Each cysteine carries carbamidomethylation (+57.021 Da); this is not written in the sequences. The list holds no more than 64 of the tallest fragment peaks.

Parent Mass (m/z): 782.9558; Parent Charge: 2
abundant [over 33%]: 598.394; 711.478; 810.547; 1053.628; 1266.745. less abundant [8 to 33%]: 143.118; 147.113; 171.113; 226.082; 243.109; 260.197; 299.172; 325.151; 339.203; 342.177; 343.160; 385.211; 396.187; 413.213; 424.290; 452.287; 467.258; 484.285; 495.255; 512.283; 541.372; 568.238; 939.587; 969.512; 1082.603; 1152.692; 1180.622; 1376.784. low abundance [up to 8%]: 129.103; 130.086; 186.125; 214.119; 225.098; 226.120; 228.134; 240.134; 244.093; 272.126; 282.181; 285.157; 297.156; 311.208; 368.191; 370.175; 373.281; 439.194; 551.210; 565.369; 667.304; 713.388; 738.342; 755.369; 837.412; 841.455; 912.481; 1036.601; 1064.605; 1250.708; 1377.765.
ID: AVQNVNEVIGPALIK
Probability: 99%
Precursor mass error: -0.9 ppm | Cleavages seen: 12 of 14 | Source protein: Enolase (SMACR_00379, A0A8S8ZQ61) | Observed mass: 1563.897 Da | Stretches of unproven order: A1-V2, P11-A12
Fragment assignments: 129.103 is y1-H2O, 130.086 is y1-NH3, 143.118 is a2, 147.113 is y1, 171.113 is b2, 186.125 is int. NV-CO, 214.119 is int. NV, 226.082 is int. NE-H2O, 226.120 is int. GPA, 228.134 is int. VQ, 243.109 is int. QN, 244.093 is int. NE, 260.197 is y2, 282.181 is int. PAL, 299.172 is b3, 325.151 is int. VNE-H2O, 339.203 is int. IGPA, 342.177 is int. VQN, 343.160 is int. VNE, 373.281 is y3, 396.187 is b4-NH3, 413.213 is b4, 484.285 is a5, 495.255 is b5-NH3, 512.283 is b5, 541.372 is y5, 598.394 is y6, 711.478 is y7, 738.342 is b7-NH3, 755.369 is b7, 810.547 is y8, 837.412 is b8-NH3, 939.587 is y9, 1036.601 is y10-NH3, 1053.628 is y10, 1152.692 is y11, 1266.745 is y12, 1376.784 is y13-H2O, 1377.765 is y13-NH3

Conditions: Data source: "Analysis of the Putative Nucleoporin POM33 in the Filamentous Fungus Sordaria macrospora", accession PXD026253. This sample is of Sordaria macrospora origin. The study asks which proteins interact with the putative nucleoporin POM33 in Sordaria macrospora, and whether it anchors the STRIPAK complex. TagRFP-T pulldowns from a POM33-TagRFP-T complemented deletion strain were compared with a free TagRFP-T control strain, with three biological replicates in two independent experiments, followed by label-free quantification. Experimental condition: material: mycelium; medium: biomalt maize medium (BMM), liquid; time: 3 days growth; extract: anti-TagRFP-T pulldown, in-gel tryptic digest. Digestion of the proteins employed trypsin. Instrument: Q Exactive HF. The software merged each recognised isotope cluster into one peak at charge 1.